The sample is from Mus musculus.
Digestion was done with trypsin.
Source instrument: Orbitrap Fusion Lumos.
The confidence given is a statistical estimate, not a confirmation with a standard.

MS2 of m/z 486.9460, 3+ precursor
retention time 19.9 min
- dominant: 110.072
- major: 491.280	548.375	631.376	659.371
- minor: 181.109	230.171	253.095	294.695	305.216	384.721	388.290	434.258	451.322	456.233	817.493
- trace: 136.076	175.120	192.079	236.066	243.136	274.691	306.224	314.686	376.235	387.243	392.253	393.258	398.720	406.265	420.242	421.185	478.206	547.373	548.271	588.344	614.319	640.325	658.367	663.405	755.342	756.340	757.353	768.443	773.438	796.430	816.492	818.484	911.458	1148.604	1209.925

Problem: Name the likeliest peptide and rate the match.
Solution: (tmtpro)-EGPAHDPK(tmtpro) (confident, 99%)

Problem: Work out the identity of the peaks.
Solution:
imm H	110.072
int(HD)	253.095
y2^2+	274.691
tag ion	305.216
b5^2+	398.720
a1	406.265
int(PAHD)	421.185
b1	434.258
y1	451.322
b6^2+	456.233
b2	491.280
y2	548.375
a4	631.376
b4	659.371
y3	663.405
b5	796.430
b6	911.458

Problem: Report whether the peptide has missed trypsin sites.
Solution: No site was missed.